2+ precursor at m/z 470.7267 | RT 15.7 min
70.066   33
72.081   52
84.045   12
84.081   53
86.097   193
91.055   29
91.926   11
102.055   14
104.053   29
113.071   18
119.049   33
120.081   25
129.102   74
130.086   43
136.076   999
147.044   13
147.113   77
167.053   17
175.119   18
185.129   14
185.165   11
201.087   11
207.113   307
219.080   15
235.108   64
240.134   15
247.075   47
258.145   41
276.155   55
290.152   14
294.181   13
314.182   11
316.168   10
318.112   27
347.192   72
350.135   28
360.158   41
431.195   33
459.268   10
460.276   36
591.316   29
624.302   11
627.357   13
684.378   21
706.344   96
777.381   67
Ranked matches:
- YADMLAEK: 0.99
Molecular formula: C41H65N9O14S; Precursor error: +1.8 ppm; Cleavages seen: 7 of 7; From protein: Flavodoxin domain-containing protein (Cthe_3142, A3DK58); Residues: 15-22; Precursor neutral mass: 939.439 Da
Ions assigned:
- immonium E-H2O, 84.045
- immonium K-NH3, 84.081
- immonium L/I, 86.097
- immonium E, 102.055
- immonium M, 104.053
- y1-H2O, 129.102
- y1-NH3, 130.086
- immonium Y, 136.076
- y1, 147.113
- internal LA, 185.129
- internal AE, 201.087
- a2, 207.113
- internal DM-CO, 219.080
- b2, 235.108
- internal DM, 247.075
- y2-H2O, 258.145
- y2, 276.155
- internal MLA, 316.168
- internal ADM, 318.112
- y3, 347.192
- b3, 350.135
- internal DML, 360.158
- internal ADML, 431.195
- y4, 460.276
- y5, 591.316
- y6, 706.344
- y7, 777.381

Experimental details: The sample: organism: SEM1b microbial consortium (Ruminiclostridium thermocellum, Coprothermobacter proteolyticus, Methanothermobacter thermautotrophicus and others); material: cells from culture; medium: spruce cellulose medium; time: 13 h. Cleavage enzyme: trypsin. Precursors were fragmented using HCD; instrument: Q Exactive.